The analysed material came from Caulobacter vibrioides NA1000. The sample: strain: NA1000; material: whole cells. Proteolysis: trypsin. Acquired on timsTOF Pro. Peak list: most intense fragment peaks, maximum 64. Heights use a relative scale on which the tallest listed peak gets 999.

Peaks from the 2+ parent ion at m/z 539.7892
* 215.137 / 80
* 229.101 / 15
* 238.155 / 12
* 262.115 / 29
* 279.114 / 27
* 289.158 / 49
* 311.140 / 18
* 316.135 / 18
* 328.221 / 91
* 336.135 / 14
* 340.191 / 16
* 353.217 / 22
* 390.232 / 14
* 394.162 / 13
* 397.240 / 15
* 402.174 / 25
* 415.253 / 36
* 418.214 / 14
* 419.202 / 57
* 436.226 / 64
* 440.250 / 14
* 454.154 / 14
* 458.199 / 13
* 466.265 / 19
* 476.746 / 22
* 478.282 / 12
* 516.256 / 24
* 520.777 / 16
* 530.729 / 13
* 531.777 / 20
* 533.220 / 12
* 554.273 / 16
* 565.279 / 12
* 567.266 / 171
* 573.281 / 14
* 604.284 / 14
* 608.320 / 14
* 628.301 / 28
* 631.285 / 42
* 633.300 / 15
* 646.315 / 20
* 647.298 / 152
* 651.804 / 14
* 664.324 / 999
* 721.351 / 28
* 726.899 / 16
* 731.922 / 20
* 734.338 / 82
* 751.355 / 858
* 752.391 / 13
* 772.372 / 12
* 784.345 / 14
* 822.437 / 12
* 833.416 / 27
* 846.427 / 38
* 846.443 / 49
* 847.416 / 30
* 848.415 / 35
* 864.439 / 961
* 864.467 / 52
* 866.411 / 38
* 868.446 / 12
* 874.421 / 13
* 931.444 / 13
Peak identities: 289.158 [y2 +NR], 436.226 [y3 +F], 567.266 [y4 +M], 664.324 [y5 +P], 751.355 [y6 +S], 864.439 [y7 +L], 215.137 [b2 +TI], 328.221 [b3 +L], 415.253 [b4 +S], 418.214 [y3-H2O], 419.202 [y3-NH3], 647.298 [y5-NH3], 734.338 [y6-NH3], 846.427 [y7-H2O], 847.416 [y7-NH3], 397.240 [b4-H2O], 229.101 [internal PM], 262.115 [internal FN], 279.114 [internal MF]
Candidates, best first:
1. TILSPMFNR: 99%
Formula: C48H79N13O13S; Theoretical neutral mass: 1077.5641 Da; Precursor mass error: -0.2 ppm; Matched intensity: 81%; Protein match: PKHD-type hydroxylase CC_0027 (CC_0027, Q9AC39); Residues: 78-86; Observed mass: 1077.564 Da